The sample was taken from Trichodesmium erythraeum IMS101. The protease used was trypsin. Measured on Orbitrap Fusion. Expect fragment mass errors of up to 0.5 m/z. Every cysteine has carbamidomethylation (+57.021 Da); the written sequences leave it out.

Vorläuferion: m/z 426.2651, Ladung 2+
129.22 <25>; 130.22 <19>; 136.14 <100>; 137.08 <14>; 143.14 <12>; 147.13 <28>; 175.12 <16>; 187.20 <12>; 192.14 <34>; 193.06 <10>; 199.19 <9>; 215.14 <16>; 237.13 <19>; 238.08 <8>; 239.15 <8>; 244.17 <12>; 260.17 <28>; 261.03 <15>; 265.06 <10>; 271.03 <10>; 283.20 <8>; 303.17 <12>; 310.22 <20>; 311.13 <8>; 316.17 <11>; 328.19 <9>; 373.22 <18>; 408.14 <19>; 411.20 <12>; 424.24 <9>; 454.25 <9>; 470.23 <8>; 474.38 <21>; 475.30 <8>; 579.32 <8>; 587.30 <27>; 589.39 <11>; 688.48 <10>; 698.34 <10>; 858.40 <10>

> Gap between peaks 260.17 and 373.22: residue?
A residue mass of 113.08, that of leucine or isoleucine (L/I), matches the observed gap of 113.05.

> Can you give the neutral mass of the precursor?
Result 850.516 Da; calc: (m/z − 1.00728) × 2.

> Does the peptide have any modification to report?
No, none to report.

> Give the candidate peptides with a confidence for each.
YTITLLK
Conf.: 99%

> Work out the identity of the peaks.
147.13: y1; 237.13: a2; 260.17: y2; 265.06: b2; 373.22: y3; 474.38: y4; 475.30: y4 isotope; 587.30: y5; 688.48: y6